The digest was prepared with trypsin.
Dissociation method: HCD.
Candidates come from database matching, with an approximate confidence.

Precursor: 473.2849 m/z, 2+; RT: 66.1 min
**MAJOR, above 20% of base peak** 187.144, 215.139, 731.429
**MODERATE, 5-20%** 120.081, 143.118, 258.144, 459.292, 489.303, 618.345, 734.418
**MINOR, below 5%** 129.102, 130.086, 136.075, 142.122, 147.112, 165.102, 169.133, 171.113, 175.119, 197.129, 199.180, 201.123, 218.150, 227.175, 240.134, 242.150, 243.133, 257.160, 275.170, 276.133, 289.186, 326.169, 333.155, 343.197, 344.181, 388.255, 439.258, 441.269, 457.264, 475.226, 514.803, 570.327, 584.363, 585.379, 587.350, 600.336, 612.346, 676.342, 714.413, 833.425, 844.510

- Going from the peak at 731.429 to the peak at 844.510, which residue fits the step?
  The observed gap, 113.081, agrees with the residue mass of leucine or isoleucine (L/I), 113.084.

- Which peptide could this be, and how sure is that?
  1. TLLETLQK: 0.99

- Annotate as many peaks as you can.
  y1-H2O at 129.10, y1-NH3 at 130.09, y1 at 147.11, a2 at 187.14, b2-H2O at 197.13, internal LL-CO at 199.18, b2 at 215.14, internal LL at 227.18, internal LQ at 242.15, internal LE at 243.13, y2-H2O at 257.16, y2-NH3 at 258.14, y2 at 275.17, internal LET-H2O at 326.17, internal TLQ at 343.20, internal LET at 344.18, y3 at 388.26, b4-H2O at 439.26, b4 at 457.26, y4 at 489.30, y5-H2O at 600.34, y5 at 618.35, y6 at 731.43, y7 at 844.51

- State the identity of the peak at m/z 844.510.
  The annotation at m/z 844.510 is y7, which stands for the last 7 residues (LLETLQK), charge 1+.

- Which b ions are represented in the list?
  b2 and b4.